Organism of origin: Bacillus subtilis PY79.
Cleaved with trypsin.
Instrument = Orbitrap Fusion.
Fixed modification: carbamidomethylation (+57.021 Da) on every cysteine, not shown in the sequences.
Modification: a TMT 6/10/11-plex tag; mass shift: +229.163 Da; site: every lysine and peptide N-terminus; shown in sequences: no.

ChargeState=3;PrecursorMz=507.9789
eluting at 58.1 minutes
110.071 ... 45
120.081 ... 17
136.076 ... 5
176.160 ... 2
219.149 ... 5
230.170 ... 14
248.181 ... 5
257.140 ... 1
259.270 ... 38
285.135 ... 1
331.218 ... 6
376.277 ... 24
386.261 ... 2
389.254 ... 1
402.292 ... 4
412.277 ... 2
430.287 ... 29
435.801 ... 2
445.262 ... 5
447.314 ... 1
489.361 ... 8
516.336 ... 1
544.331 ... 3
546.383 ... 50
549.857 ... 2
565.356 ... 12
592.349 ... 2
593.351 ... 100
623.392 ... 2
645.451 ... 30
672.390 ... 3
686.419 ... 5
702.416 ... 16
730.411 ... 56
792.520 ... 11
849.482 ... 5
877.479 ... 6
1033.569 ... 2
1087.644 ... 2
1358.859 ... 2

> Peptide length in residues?
Residues: 9.

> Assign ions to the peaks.
593.35 b3
730.41 b4
546.38 y3
110.07 imm. H
645.45 y4
430.29 b2
376.28 y1
120.08 imm. F
702.42 a4
230.17 whole tag
565.36 a3
792.52 y5
489.36 y2
331.22 b1
877.48 b5
849.48 a5
136.08 imm. Y
402.29 a2
1033.57 b7
412.28 b2-H2O
257.14 int(HF-CO)
285.14 int(HF)

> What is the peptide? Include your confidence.
1. TVYHFVGIK - 99%